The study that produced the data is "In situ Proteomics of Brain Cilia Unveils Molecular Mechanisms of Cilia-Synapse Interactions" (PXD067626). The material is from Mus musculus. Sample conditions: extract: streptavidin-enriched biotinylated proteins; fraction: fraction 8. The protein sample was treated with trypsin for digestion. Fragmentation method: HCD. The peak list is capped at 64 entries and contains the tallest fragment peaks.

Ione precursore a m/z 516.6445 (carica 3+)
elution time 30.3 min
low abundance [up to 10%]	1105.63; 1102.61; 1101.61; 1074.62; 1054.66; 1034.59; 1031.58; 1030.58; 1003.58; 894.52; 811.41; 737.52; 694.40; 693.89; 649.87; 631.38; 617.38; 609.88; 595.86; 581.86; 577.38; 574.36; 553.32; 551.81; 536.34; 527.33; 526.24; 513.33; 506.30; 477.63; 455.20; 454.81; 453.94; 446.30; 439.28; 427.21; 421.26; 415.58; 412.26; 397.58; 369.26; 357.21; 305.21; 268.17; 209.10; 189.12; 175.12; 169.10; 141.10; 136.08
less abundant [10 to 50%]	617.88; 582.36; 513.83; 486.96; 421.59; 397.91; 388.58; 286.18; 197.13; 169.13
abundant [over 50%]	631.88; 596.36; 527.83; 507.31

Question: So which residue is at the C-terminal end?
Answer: Alanine, A.

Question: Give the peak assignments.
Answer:
b5++	596.36
b6++	631.88
b4++	527.83
y3	286.18
int. PV-CO	169.13
int. PV	197.13
b1++	369.26
b3++	446.30
y2	189.12
y4	357.21
b1	737.52
y3-H2O	268.17
int. AP	169.10
int. PGYHA	526.24
int. AP-CO	141.10
Y immonium	136.08
int. HA	209.10
y8	811.41
intact tag	305.21
int. PGYH	455.20
b4	1054.66

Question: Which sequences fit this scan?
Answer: (tmtpro)-K(tmtpro)PGYHAPVA 99%

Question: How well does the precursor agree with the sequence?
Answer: Theoretical m/z = 516.6445, thus error = 0.0 ppm.